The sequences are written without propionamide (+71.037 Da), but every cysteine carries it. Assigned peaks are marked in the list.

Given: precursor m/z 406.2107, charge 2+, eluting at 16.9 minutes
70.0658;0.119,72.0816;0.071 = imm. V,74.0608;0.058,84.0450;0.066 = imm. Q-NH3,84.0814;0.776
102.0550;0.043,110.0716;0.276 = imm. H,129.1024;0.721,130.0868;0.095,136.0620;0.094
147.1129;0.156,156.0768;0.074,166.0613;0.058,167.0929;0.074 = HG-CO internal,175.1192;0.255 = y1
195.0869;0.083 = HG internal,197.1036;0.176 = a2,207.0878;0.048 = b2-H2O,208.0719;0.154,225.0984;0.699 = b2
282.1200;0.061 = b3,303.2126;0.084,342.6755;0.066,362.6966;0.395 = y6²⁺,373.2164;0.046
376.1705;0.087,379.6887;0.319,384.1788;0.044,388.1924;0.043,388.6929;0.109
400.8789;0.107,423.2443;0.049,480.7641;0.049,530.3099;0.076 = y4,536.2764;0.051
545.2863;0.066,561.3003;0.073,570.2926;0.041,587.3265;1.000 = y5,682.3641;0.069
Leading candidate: SHGQVQR
Probability: 98%
Modifications: none; Mass error: -3.4 ppm; Backbone bonds with an ion: 4 of 6; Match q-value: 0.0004; Protein match: Ribosome biogenesis protein BOP1 (BOP1, Q14137); Position in protein: 578-584; Protein's organism: Homo sapiens; Measured neutral mass: 810.407 Da; Stretches of unproven order: Q4-Q6

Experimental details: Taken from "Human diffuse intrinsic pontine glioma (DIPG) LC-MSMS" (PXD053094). Sampled organism(s): Homo sapiens. The sample: material: anti-Flag immunoprecipitate from whole-cell lysate; extract: Flag affinity pull-down, SDS-PAGE gel bands. Proteolysis was carried out with trypsin. MS/MS on Q Exactive HF, fragmentation by HCD.